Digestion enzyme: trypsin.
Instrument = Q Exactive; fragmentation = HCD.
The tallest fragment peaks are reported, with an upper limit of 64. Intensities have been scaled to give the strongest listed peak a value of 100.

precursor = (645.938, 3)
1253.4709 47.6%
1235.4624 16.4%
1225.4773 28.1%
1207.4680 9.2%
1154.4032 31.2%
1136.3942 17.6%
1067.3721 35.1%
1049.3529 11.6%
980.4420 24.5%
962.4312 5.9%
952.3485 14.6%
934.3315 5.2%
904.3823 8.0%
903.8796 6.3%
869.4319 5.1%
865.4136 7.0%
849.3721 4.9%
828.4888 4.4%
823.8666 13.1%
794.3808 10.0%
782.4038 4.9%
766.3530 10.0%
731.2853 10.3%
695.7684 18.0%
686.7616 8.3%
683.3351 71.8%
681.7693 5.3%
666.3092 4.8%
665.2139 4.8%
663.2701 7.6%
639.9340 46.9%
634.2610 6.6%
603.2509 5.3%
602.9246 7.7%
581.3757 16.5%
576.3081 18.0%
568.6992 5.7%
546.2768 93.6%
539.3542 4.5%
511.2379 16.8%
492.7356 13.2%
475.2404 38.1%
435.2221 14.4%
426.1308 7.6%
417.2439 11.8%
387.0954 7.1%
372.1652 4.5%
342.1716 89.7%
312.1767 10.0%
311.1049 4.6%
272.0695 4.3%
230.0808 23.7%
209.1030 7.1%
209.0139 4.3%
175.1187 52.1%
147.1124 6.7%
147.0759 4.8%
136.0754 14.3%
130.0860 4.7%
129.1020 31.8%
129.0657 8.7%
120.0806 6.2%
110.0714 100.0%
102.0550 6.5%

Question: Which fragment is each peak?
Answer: 102.0550 = a1 | 110.0714 = H immonium | 120.0806 = F immonium | 136.0754 = Y immonium | 175.1187 = y1 | 209.1030 = int(HA) | 272.0695 = b2-18 | 312.1767 = y2 | 342.1716 = y5(2+) | 372.1652 = int(HAY) | 387.0954 = b3-18 | 435.2221 = y7(2+) | 475.2404 = y3 | 492.7356 = y8(2+) | 511.2379 = y12(3+) | 546.2768 = y4 | 568.6992 = b9-18(2+) | 602.9246 = y14(3+) | 639.9340 = precursor-18(3+) | 666.3092 = y5-17 | 683.3351 = y5 | 686.7616 = b11-18(2+) | 695.7684 = b11(2+) | 731.2853 = b12(2+) | 766.3530 = y12(2+) | 782.4038 = y6 | 823.8666 = y13(2+) | 869.4319 = y7 | 903.8796 = y14(2+) | 904.3823 = y14(2+) isotope | 934.3315 = b7-18 | 952.3485 = b7 | 1049.3529 = b8-18 | 1067.3721 = b8 | 1136.3942 = b9-18 | 1154.4032 = b9 | 1225.4773 = a10 | 1235.4624 = b10-18 | 1253.4709 = b10

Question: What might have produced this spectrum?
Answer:
1. EC[+57.0215]DFREDDSVHAYHR: 0.99